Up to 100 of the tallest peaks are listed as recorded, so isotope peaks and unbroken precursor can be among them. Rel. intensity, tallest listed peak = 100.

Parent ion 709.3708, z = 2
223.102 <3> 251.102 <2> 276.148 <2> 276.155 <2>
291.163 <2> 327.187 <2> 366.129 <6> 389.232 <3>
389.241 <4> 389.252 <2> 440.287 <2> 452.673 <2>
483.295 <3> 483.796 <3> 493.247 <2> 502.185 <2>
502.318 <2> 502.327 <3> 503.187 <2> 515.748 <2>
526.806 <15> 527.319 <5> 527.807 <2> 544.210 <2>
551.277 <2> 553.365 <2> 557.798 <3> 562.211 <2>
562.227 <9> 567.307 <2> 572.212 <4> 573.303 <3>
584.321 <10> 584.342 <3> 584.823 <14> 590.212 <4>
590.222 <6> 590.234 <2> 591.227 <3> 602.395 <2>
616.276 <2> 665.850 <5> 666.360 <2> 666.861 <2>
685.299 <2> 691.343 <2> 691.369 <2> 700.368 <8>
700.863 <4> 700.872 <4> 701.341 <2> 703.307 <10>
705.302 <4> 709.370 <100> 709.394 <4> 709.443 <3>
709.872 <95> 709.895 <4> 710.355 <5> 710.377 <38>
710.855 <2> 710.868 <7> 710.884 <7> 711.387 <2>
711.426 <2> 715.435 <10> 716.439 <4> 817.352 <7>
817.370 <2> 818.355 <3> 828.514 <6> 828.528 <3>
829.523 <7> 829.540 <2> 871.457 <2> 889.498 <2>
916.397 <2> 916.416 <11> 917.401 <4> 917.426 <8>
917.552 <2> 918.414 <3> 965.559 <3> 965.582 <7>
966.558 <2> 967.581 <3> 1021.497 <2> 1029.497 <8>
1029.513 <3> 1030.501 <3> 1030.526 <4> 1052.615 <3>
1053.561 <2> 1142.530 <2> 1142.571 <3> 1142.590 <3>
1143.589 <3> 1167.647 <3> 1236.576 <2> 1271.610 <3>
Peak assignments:
- b(2), 251.10
- y(2), 276.16
- b(3), 366.13
- y(3), 389.24
- internal LNVL, 440.29
- y(8)^2+, 483.30
- y(8)^2+ M+1, 483.80
- y(4), 502.33
- internal YDSH, 503.19
- y(9)^2+, 526.81
- a(5), 562.23
- b(5)-H2O, 572.21
- y(10)^2+, 584.32
- y(10)^2+ M+1, 584.82
- b(5), 590.22
- b(5) M+1, 591.23
- y(11)^2+, 665.85
- b(6)-H2O, 685.30
- precursor-H2O^2+, 700.37
- precursor-H2O^2+ M+1, 700.86
- precursor-H2O^2+ M+1, 700.87
- b(6), 703.31
- precursor^2+, 709.37
- precursor^2+ M+1, 709.87
- precursor^2+ M+2, 710.38
- precursor^2+ M+3, 710.88
- y(6), 715.44
- y(6) M+1, 716.44
- b(7), 817.35
- b(7) M+1, 818.36
- y(7), 828.51
- b(8), 916.42
- b(8) M+1, 917.43
- y(8), 965.58
- b(9), 1029.50
- b(9) M+1, 1030.50
- y(9), 1052.62
- b(10), 1142.59
- b(10) M+1, 1143.59
- y(10), 1167.65
- b(11), 1271.61
Sequence: SYDSHLNVLLEK
ID confidence: 99%
Formula: C63H100N16O21 | Precursor error: +1.5 ppm | Bond coverage: 11 of 11 | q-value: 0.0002 | From protein: SnRNP Sm-like protein (NEF87_001883, A0ABY6HQ02) | Residues: 38-49 | Precursor neutral mass: 1416.727 Da | Residues whose order the peaks leave open: none

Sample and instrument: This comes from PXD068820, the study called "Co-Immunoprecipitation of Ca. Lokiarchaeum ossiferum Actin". The sample material stems from Candidatus Lokiarchaeum ossiferum. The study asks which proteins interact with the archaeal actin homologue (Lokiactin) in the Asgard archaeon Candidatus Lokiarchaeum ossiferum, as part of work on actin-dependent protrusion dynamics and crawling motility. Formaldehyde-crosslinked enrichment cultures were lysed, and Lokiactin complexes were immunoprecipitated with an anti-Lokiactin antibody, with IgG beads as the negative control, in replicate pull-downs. enzyme=trypsin. Tandem mass spectra were obtained on timsTOF HT.